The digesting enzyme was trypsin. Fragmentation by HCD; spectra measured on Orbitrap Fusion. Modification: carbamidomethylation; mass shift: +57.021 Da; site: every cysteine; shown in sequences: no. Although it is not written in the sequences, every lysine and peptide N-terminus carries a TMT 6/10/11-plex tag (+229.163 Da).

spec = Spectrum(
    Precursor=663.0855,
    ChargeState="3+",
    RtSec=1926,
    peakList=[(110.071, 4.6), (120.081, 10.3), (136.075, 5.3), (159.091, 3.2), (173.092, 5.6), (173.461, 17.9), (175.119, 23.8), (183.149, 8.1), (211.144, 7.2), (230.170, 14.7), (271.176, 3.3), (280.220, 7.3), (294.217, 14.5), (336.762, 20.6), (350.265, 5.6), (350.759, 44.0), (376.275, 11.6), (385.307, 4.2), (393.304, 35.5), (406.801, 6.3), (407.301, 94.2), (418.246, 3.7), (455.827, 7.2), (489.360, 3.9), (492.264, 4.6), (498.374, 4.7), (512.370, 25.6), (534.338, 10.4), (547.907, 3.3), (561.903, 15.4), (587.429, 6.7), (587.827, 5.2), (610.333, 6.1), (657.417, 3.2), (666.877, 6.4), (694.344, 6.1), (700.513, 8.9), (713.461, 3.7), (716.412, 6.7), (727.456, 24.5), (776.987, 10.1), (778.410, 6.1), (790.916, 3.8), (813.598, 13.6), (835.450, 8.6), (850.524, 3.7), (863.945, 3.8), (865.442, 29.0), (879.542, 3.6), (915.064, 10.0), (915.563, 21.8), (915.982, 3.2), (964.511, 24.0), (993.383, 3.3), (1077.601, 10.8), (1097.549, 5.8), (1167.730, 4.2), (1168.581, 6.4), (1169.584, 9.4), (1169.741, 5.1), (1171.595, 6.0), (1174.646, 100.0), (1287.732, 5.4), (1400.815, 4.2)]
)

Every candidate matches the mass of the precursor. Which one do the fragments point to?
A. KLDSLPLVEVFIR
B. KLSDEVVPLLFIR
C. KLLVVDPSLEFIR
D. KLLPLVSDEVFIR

Best fit: D

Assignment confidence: 99%
Annotated peaks: 175.119 [y1], 534.338 [y4], 778.410 [y6], 865.442 [y7], 964.511 [y8], 1077.601 [y9], 1174.646 [y10], 587.827 [y10^2], 1287.732 [y11], 1400.815 [y12], 587.429 [b1], 294.217 [b1^2], 700.513 [b2], 350.759 [b2^2], 813.598 [b3], 407.301 [b3^2], 455.827 [b4^2], 512.370 [b5^2], 561.903 [b6^2], 727.456 [b9^2], 776.987 [b10^2], 850.524 [b11^2], 271.176 [y2-NH3], 418.246 [y3-NH3], 183.149 [int(LP-CO)], 211.144 [int(LP)], 120.081 [imm F], 230.170 [cleaved tag]